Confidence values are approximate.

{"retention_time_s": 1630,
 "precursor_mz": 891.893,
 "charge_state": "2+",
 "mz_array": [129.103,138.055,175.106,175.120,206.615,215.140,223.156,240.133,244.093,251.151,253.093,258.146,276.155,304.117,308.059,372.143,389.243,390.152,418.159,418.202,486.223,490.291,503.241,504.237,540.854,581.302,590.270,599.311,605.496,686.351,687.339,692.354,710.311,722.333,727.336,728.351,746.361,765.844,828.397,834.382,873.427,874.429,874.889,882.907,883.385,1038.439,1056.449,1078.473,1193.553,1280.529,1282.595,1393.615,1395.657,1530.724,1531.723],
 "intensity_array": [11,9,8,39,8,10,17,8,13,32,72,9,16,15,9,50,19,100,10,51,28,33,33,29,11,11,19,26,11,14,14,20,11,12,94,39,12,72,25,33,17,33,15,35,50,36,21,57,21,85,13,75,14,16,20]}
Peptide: DHHLSDSYTPPDQDR
Match probability: 0.99
Mods: none
Chemical formula: C74H107N23O29
Calculated mass: 1781.7605 Da
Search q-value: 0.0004
Protein's organism: Mus musculus
Observed mass: 1781.771 Da
Cleavage: one end was not made by the enzyme
Stretches of unproven order: S7-Y8, P10-D12, Q13-D14
Assigned peaks: 390.152 is b3, 727.336 is y6, 1280.529 is y11, 1393.615 is y12, 253.093 is b2, 765.844 is y13^2, 1078.473 is y9, 418.202 is y3, 883.385 is p-NH3^2, 372.143 is b3-H2O, 175.120 is y1, 1038.439 is b9-H2O, 503.241 is b4, 834.382 is y14^2, 251.151 is int HL, 828.397 is y7, 1056.449 is b9, 590.270 is b5, 223.156 is int HL-CO, 244.093 is int DQ, 710.311 is y6-NH3

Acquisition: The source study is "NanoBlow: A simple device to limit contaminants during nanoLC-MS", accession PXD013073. Species of origin: Mus musculus. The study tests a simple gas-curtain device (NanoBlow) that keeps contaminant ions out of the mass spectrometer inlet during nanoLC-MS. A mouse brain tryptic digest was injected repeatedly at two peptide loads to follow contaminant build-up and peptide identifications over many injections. Digest: trypsin. These are HCD spectra acquired on Q Exactive.